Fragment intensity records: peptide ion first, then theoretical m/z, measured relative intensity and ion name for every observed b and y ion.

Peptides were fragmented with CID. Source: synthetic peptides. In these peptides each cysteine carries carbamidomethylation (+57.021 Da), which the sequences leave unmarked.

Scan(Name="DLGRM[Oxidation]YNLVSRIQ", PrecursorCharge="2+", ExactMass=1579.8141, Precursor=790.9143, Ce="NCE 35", peaks=[(229.1183,1,"b2"),(260.1605,1,"y2"),(286.1397,1,"b3"),(358.2267,1,"y6²⁺"),(415.2481,1,"y7²⁺"),(416.2616,2,"y3"),(442.2408,1,"b4"),(490.2369,5,"b8²⁺"),(496.7798,1,"y8²⁺"),(503.2936,3,"y4"),(539.7711,1,"b9²⁺"),(570.2975,2,"y9²⁺"),(583.2872,1,"b10²⁺"),(589.2762,1,"b5"),(602.3621,3,"y5"),(648.3481,1,"y10²⁺"),(661.3377,9,"b11²⁺"),(676.8588,6,"y11²⁺"),(715.4461,3,"y6"),(717.8798,16,"b12²⁺"),(733.4008,100,"y12²⁺"),(752.3396,7,"b6"),(829.4890,2,"y7"),(866.3825,2,"b7"),(979.4666,2,"b8"),(992.5524,2,"y8"),(1078.5350,4,"b9"),(1139.5878,2,"y9"),(1165.5670,1,"b10"),(1295.6888,1,"y10"),(1321.6681,1,"b11"),(1352.7103,1,"y11"),(1434.7522,3,"b12")])

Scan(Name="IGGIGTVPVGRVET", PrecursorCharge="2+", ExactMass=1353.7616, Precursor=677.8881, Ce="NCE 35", peaks=[(228.1343,2,"b3"),(249.1081,1,"y2"),(341.2183,3,"b4"),(348.1765,1,"y3"),(379.2138,1,"y7²⁺"),(398.2398,1,"b5"),(479.2718,1,"y9²⁺"),(499.2875,1,"b6"),(504.2776,2,"y4"),(504.3035,2,"b11²⁺"),(553.8376,5,"b12²⁺"),(561.2991,9,"y5"),(564.3246,2,"y11²⁺"),(592.8353,2,"y12²⁺"),(598.3559,16,"b7"),(618.3589,16,"b13²⁺"),(621.3461,2,"y13²⁺"),(660.3675,9,"y6"),(695.4086,1,"b8"),(757.4203,100,"y7"),(794.4771,3,"b9"),(851.4985,1,"b10"),(856.4887,10,"y8"),(957.5364,5,"y9"),(1007.5997,2,"b11"),(1014.5579,18,"y10"),(1106.6681,4,"b12"),(1127.6418,1,"y11"),(1184.6633,1,"y12"),(1235.7107,1,"b13"),(1241.6848,1,"y13")])

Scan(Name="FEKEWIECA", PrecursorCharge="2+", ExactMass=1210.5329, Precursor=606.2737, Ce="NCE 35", peaks=[(250.0856,45,"y2"),(277.1183,19,"b2"),(379.1282,51,"y3"),(405.2133,10,"b3"),(417.2133,1,"b6²⁺"),(468.2182,1,"y7²⁺"),(481.7346,4,"b7²⁺"),(492.2122,32,"y4"),(532.7395,5,"y8²⁺"),(534.2559,23,"b4"),(561.7499,62,"b8²⁺"),(678.2916,16,"y5"),(720.3351,46,"b5"),(807.3342,18,"y6"),(833.4192,100,"b6"),(935.4291,51,"y7"),(962.4618,79,"b7"),(1064.4717,2,"y8"),(1122.4924,1,"b8")])